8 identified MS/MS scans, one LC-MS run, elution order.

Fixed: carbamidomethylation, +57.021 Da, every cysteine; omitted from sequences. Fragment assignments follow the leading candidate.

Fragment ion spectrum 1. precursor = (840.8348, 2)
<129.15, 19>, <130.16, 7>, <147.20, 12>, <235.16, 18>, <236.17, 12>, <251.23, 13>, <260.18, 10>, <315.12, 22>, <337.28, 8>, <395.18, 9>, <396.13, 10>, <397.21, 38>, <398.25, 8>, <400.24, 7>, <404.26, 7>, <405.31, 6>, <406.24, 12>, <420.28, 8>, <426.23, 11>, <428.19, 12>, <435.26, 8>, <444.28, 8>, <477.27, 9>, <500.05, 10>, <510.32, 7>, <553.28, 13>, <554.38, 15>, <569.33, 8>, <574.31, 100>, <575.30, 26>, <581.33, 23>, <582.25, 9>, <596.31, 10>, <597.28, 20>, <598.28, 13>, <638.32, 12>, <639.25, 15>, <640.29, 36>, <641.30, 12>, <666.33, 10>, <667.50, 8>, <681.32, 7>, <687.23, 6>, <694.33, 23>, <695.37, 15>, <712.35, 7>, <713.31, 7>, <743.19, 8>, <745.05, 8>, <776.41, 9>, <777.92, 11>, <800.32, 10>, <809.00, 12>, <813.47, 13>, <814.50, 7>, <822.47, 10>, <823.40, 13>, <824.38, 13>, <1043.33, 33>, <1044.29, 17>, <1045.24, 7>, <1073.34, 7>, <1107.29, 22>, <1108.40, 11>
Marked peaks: 129.15 -> y1-H2O | 147.20 -> y1 | 260.18 -> y2 | 420.28 -> y3 | 444.28 -> b4-NH3 | 477.27 -> y4 | 554.38 -> b9^2 | 574.31 -> y5 | 575.30 -> y5 M+1 | 745.05 -> b6 | 776.41 -> y7 | 1073.34 -> y9 | 1107.29 -> b9 | 1108.40 -> b9 M+1
Peptide: KDGCM(ox)HCSDPGCLK [very strong, 99%]

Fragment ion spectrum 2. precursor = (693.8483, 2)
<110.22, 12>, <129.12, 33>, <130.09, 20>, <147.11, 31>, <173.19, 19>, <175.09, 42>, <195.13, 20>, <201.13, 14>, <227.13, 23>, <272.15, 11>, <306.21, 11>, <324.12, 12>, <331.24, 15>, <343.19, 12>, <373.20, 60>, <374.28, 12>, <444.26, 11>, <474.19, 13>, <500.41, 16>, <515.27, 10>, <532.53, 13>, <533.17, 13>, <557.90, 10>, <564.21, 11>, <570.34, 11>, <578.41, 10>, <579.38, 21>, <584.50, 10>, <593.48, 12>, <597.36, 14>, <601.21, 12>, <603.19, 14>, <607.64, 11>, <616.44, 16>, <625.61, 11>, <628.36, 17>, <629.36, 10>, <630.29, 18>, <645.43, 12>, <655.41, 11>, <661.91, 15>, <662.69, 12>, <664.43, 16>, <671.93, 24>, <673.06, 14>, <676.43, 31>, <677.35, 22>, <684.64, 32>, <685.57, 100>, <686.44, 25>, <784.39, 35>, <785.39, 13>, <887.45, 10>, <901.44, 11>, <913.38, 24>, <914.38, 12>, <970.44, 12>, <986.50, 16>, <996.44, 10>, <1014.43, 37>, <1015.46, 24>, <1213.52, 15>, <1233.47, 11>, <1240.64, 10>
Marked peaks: 129.12 -> y1-H2O | 147.11 -> y1 | 173.19 -> a2 | 201.13 -> b2 | 373.20 -> y3 | 374.28 -> y3 M+1 | 444.26 -> b4 | 474.19 -> y4 | 515.27 -> b5 | 603.19 -> y5 | 684.64 -> p-H2O^2 | 784.39 -> b8 | 785.39 -> b8 M+1 | 913.38 -> b9 | 914.38 -> b9 M+1 | 986.50 -> a10 | 996.44 -> b10-H2O | 1014.43 -> b10 | 1015.46 -> b10 M+1 | 1240.64 -> b12
Peptide: TVSRAPGDETPEK [very strong, 99%]

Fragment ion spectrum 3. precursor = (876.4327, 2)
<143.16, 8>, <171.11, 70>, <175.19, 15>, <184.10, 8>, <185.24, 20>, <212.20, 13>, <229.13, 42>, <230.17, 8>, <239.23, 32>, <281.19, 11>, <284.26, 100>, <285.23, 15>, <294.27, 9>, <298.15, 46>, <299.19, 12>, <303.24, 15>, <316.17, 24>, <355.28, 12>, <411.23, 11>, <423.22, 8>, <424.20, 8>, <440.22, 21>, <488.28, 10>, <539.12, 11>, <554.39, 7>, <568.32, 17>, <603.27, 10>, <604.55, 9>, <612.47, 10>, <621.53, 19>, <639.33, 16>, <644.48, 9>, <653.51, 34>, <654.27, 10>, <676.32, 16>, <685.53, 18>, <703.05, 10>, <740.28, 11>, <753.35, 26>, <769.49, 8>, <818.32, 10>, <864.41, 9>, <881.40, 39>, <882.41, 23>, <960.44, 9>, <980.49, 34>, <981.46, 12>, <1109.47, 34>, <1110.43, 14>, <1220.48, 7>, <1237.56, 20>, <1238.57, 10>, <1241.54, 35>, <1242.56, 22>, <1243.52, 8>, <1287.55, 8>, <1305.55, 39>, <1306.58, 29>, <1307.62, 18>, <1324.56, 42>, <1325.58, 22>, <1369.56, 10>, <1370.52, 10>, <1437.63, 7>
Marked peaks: 143.16 -> a2 | 171.11 -> b2 | 284.26 -> b3 | 294.27 -> y2 | 355.28 -> a4 | 488.28 -> y4 | 603.27 -> y5 | 685.53 -> y12^2 | 740.28 -> y6 | 881.40 -> b9-H2O | 1369.56 -> y12 | 1370.52 -> y12 M+1
Peptide: VALVPTM(ox)GNLHDGHM(ox)K [strong, 90%]

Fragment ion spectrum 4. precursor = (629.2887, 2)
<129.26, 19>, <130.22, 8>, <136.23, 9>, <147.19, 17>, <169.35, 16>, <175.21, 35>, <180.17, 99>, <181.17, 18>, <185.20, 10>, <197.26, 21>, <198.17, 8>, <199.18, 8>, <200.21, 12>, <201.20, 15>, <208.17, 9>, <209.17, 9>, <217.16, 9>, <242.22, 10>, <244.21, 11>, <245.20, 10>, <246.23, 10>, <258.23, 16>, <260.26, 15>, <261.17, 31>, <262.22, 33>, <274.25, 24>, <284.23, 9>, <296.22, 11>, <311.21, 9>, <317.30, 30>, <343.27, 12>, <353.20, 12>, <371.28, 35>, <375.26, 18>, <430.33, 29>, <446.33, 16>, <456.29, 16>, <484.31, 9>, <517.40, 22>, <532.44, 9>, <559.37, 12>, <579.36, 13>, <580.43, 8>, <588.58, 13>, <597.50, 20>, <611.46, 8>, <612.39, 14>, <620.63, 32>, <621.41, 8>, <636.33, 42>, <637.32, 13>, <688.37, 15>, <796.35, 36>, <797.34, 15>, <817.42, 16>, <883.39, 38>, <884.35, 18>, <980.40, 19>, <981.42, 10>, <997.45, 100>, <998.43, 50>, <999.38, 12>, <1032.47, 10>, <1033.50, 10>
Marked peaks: 175.21 -> y1 | 244.21 -> y2-H2O | 261.17 -> b2 | 262.22 -> y2 | 375.26 -> y3 or b3 | 579.36 -> y5 | 620.63 -> p-H2O^2 | 636.33 -> y6 | 637.32 -> y6 M+1 | 796.35 -> y7 | 797.34 -> y7 M+1 | 883.39 -> y8 or b8 | 997.45 -> y9 | 998.43 -> y9 M+1
Peptide: LM(ox)NSCGGFLSR [very strong, 99%]

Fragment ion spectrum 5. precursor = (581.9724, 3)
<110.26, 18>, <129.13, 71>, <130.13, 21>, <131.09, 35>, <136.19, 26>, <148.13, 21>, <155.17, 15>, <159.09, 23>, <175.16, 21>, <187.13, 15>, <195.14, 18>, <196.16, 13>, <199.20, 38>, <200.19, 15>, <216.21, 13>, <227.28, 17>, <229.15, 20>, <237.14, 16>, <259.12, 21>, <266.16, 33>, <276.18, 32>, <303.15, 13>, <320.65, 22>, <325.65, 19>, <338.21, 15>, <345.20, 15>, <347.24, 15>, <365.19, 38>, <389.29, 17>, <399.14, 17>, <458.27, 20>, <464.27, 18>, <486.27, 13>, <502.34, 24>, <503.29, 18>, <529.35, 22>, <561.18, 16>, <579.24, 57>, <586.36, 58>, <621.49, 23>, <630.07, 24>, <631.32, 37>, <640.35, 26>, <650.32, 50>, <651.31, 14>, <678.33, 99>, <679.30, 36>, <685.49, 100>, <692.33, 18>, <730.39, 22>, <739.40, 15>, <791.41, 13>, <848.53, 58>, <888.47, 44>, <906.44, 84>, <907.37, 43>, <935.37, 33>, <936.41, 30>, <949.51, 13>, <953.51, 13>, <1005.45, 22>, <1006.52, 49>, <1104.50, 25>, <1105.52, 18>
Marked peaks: 148.13 -> y1 | 259.12 -> y2-NH3 | 276.18 -> y2 | 303.15 -> b2-NH3 | 320.65 -> y5^2 | 464.27 -> a4 | 486.27 -> y4-NH3 | 561.18 -> b5-H2O | 579.24 -> b5 | 621.49 -> b11^2 | 640.35 -> y5 | 678.33 -> b6 | 679.30 -> b6 M+1 | 685.49 -> b12^2 | 739.40 -> y6 | 791.41 -> b7 | 888.47 -> b8-H2O | 906.44 -> b8 | 907.37 -> b8 M+1 | 953.51 -> y8 | 1005.45 -> b9 | 1104.50 -> b10 | 1105.52 -> b10 M+1
Peptide: YRDGSVIDVVHQVKE [very strong, 99%]

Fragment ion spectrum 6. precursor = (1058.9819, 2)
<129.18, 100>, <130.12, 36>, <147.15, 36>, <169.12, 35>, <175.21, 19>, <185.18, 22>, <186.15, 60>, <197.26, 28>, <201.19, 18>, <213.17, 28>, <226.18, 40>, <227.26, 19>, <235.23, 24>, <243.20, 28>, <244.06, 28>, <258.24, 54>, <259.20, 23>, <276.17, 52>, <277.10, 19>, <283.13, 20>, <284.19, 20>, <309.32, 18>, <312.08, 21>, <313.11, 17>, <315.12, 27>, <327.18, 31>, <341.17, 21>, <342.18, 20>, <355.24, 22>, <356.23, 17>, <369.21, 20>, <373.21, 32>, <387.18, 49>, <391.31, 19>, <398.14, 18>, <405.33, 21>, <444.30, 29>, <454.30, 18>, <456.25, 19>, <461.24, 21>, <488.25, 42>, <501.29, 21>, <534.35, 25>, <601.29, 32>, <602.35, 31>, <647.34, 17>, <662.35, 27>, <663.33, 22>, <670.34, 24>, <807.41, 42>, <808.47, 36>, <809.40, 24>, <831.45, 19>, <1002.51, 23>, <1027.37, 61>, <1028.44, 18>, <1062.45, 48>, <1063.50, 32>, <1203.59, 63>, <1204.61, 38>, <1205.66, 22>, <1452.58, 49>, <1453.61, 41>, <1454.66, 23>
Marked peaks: 129.18 -> y1-H2O | 147.15 -> y1 | 169.12 -> b2-NH3 | 186.15 -> b2 | 276.17 -> y2 | 315.12 -> b3 | 398.14 -> b4-H2O | 405.33 -> y3 | 501.29 -> a5 | 534.35 -> y4-H2O | 647.34 -> y5-H2O | 1062.45 -> b9 | 1063.50 -> b9 M+1 | 1452.58 -> b12 | 1453.61 -> b12 M+1
Peptide: GQETLDRFDFQDLM(ox)EEK [strong, 90%]

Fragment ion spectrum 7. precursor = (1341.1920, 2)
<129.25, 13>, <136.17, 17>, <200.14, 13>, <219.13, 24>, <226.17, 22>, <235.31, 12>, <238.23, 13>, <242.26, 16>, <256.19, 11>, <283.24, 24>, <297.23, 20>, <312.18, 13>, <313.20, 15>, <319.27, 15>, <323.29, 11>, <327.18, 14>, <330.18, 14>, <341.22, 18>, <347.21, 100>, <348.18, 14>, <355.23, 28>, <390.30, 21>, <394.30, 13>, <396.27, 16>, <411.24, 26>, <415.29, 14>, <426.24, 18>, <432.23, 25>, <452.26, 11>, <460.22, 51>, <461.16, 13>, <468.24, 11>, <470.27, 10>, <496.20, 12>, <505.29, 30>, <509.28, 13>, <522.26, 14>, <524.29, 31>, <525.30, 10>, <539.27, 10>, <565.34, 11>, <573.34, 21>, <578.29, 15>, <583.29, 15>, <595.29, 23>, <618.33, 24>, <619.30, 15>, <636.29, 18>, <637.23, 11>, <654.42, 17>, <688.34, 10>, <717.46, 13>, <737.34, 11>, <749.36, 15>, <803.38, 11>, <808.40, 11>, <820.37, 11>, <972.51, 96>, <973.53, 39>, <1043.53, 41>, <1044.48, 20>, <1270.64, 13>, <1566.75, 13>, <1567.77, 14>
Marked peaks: 200.14 -> y2-H2O | 219.13 -> b2 | 319.27 -> y3 | 330.18 -> b3-NH3 | 347.21 -> b3 | 390.30 -> y4 | 432.23 -> a4 | 460.22 -> b4 | 461.16 -> b4 M+1 | 505.29 -> y5 | 573.34 -> b5 | 618.33 -> y6 | 688.34 -> b6 | 717.46 -> y7 | 972.51 -> y10 | 973.53 -> y10 M+1 | 1043.53 -> y11 | 1044.48 -> y11 M+1 | 1270.64 -> y13 | 1566.75 -> y16 | 1567.77 -> y16 M+1
Peptide: M(ox)AQILDTTPQPAQNIAPSAVIDATAK [very strong, 99%]

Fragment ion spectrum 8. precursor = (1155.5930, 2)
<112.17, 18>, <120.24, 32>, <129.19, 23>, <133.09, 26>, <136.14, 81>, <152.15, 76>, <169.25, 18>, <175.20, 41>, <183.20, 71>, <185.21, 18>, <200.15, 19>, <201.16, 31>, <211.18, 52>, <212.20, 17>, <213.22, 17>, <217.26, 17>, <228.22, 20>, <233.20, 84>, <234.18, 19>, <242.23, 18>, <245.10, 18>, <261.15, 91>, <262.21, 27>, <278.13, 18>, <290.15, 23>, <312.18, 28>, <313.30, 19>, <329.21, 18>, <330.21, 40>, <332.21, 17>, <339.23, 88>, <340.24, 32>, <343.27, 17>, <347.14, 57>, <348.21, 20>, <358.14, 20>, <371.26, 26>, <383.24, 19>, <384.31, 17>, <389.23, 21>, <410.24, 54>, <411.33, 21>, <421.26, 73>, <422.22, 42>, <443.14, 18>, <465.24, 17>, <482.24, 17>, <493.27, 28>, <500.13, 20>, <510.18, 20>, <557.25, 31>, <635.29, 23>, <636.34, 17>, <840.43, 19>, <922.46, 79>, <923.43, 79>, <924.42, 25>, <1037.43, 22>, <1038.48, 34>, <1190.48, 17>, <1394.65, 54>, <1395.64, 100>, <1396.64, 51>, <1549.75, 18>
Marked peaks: 120.24 -> imm F | 175.20 -> y1 | 233.20 -> a2 | 261.15 -> b2 | 332.21 -> a3 | 421.26 -> y3 | 635.29 -> y5 | 922.46 -> y8 | 1037.43 -> y9 | 1394.65 -> y12
Peptide: LFVPLQAM(ox)PFIDGTEVDFVR [strong, 90%]

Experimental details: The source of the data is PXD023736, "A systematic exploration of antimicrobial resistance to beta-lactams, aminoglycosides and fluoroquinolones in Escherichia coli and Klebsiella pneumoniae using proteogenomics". The sample was sourced from Escherichia coli. Sample conditions: material: cell pellet; medium: Mueller-Hinton II broth; time: overnight culture. The digesting enzyme was trypsin. Fragment spectra were generated by HCD and measured on Orbitrap Fusion Lumos. Low-resolution MS/MS; allow 0.5 m/z on fragment masses.